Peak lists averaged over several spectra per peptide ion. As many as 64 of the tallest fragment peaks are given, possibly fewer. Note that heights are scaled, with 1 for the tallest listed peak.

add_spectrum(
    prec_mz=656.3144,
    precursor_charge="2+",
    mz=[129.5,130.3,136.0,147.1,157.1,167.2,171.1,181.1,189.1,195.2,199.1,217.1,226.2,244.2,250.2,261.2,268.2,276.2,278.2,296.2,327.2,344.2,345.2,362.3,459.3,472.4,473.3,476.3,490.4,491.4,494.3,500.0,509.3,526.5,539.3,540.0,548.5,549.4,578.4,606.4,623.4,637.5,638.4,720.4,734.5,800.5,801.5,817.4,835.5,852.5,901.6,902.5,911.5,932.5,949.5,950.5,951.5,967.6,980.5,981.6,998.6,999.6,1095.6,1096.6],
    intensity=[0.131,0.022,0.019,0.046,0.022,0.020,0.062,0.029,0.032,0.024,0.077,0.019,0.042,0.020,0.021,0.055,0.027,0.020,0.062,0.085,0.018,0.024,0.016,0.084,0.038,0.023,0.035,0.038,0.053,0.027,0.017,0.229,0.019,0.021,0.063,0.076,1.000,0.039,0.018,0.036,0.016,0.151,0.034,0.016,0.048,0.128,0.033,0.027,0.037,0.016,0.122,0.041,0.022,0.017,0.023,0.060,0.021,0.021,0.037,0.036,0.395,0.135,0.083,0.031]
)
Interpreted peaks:
147.1 y1 +K
261.2 y2 +N
362.3 y3 +T
490.4 y4 +Q
637.5 y5 +F
800.5 y6 +Y
901.6 y7 +T
998.6 y8 +P
500.0 y8 2+
1095.6 y9 +P
548.5 y9 2+
950.5 b8
244.2 y2-NH3
344.2 y3-H2O
472.4 y4-H2O
473.3 y4-NH3
980.5 y8-H2O
199.1 b2-H2O
296.2 b3-H2O
494.3 b5-H2O
932.5 b8-H2O
189.1 a2
638.4 y5 M+1
801.5 y6 M+1
902.5 y7 M+1
951.5 b8 M+1
999.6 y8 M+1
1096.6 y9 M+1
Sequence: ESPPTYFQTNK
How sure: 0.99
PTMs: none; Formula: C59H86N14O20; Calculated mass: 1310.6143 Da; Matched intensity: 72%; Residues whose order the peaks leave open: E1-S2

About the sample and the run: The sample material stems from Zea mays. Fragmentation: HCD. Low-resolution MS/MS; allow 0.5 m/z on fragment masses.